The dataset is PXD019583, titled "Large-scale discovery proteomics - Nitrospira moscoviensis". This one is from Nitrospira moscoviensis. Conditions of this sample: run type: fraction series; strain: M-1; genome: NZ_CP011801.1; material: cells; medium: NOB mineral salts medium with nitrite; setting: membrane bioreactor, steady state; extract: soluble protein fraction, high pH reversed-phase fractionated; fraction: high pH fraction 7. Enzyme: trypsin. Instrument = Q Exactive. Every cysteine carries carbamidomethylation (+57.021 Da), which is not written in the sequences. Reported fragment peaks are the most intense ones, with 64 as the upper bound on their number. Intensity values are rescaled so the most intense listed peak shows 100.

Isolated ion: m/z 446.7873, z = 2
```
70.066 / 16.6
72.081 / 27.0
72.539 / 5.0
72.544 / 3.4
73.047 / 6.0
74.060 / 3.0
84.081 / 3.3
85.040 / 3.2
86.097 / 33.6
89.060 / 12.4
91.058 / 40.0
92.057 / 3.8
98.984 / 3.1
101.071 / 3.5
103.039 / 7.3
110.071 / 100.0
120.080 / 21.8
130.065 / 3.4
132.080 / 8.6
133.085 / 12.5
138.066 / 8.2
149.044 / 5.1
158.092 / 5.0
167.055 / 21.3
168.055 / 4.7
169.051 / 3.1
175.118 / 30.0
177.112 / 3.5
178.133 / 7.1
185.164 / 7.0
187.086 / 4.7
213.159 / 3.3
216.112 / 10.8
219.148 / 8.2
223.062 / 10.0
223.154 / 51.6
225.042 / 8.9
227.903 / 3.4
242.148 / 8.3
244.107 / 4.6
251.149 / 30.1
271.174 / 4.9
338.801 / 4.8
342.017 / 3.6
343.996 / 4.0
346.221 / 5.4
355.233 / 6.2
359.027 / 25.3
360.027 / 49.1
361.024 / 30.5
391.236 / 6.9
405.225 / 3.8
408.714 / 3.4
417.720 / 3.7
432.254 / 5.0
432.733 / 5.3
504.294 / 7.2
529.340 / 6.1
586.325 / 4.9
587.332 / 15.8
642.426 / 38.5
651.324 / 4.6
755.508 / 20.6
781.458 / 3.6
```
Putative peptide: HLLQLLR
Assignment confidence: 0.95
Chemical formula: C41H73N13O9
Calculated mass: 891.5654 Da
Mass error: -6.0 ppm
Intensity explained: 41%
Backbone bonds with an ion: 4 of 6
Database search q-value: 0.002
Protein match: MoaD/ThiS family protein (NITMOv2_4344, A0A0K2GIE7)
Location: 42-48
Taxon: Nitrospira moscoviensis
Neutral mass: 891.560 Da
Fragment assignments: 86.097 imm(L/I); 101.071 imm(Q); 110.071 imm(H); 158.092 y1-NH3; 175.118 y1; 223.154 a2; 251.149 b2; 271.174 y2-NH3; 346.221 b3-H2O; 355.233 int(LLQ); 529.340 y4; 642.426 y5; 755.508 y6